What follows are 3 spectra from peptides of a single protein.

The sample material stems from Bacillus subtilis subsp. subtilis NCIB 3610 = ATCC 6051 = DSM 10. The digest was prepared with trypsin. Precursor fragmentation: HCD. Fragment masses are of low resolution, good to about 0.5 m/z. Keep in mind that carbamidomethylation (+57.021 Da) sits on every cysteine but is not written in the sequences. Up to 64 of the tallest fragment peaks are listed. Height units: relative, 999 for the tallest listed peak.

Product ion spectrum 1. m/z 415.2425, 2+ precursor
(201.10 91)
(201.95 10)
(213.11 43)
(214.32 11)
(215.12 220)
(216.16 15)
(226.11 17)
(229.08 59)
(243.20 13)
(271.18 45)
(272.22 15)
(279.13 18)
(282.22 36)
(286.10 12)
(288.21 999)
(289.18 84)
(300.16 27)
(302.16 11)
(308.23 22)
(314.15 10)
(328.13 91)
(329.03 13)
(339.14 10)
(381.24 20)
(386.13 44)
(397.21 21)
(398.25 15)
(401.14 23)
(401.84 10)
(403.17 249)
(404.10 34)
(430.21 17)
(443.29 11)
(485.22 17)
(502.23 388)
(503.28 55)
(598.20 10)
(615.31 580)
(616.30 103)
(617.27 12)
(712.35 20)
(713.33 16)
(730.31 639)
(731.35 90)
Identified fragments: y2 (288.21); y3 (403.17); y4 (502.23); y5 (615.31); y5^2+ (308.23); y6 (730.31); b2 (215.12); b3 (328.13); y2-NH3 (271.18); y3-NH3 (386.13); a3 (300.16); y3 iso1 (404.10); y4 iso1 (503.28); y5 iso1 (616.30); y6 iso1 (731.35)
Peptide call: VDIVDLR (99%)

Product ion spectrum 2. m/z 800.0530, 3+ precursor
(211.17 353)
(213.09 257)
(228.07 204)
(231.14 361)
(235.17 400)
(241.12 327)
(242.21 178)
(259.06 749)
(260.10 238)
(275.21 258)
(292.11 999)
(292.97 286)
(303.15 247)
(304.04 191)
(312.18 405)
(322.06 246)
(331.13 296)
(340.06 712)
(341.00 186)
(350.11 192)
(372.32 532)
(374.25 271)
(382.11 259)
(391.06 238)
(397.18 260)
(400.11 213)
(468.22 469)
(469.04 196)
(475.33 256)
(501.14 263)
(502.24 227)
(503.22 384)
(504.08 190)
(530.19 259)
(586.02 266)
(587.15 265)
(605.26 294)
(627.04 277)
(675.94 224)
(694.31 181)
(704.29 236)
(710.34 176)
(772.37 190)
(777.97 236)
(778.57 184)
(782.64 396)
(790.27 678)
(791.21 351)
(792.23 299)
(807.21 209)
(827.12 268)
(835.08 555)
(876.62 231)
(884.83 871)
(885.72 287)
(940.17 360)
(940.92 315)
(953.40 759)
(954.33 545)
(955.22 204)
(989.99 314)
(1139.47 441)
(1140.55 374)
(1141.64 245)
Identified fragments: y2 (260.10); y3 (331.13); y4 (468.22); y5 (605.26); y5^2+ (303.15); y7 (790.27); y8 (953.40); y9 (1139.47); y10^2+ (627.04); y13^2+ (777.97); y14^2+ (835.08); y15^2+ (884.83); b2 (241.12); b3 (340.06); b4 (503.22); y7-H2O (772.37); b3-H2O (322.06); a2 (213.09); a3 (312.18); y4 iso1 (469.04); y7 iso1 (791.21); y8 iso1 (954.33); y9 iso1 (1140.55)
Peptide call: [-17.0265]-QEVYQVNGMNLWYGQHHALK (99%)

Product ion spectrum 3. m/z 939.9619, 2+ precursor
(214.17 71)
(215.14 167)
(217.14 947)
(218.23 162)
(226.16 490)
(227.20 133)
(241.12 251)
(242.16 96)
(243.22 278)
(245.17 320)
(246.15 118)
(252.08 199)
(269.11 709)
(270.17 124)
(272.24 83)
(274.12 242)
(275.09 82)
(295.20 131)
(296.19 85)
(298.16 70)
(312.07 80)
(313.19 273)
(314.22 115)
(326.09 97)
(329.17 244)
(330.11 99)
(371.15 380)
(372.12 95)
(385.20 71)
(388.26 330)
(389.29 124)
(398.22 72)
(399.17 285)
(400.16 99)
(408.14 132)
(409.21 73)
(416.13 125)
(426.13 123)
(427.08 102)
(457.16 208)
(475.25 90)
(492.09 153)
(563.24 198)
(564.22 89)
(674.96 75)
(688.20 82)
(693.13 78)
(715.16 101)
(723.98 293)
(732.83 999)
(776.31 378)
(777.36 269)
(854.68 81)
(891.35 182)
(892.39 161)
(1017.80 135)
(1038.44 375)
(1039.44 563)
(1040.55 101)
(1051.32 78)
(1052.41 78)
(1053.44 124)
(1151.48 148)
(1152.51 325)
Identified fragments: y2 (272.24); y3 (329.17); y4 (492.09); y5 (563.24); y7 (776.31); y8 (891.35); y9 (1038.44); y10 (1151.48); y13^2+ (732.83); b3 (269.11); b4 (416.13); y3-NH3 (312.07); y12-H2O^2+ (674.96); b3-NH3 (252.08); b4-H2O (398.22); b4-NH3 (399.17); a3 (241.12); b4-NH3 iso1 (400.16); y5 iso1 (564.22)
Peptide call: GNPFPQSIFDNVAYGPR (99%)

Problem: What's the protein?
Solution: Phosphate import ATP-binding protein PstB 1 (pstB1, P46342).

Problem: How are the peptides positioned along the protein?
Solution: QEVYQVNGMNLWYGQHHALK (11-30), VDIVDLR (87-93), GNPFPQSIFDNVAYGPR (103-119).

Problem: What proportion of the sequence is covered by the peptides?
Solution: 44 of 260 residues; coverage 17%.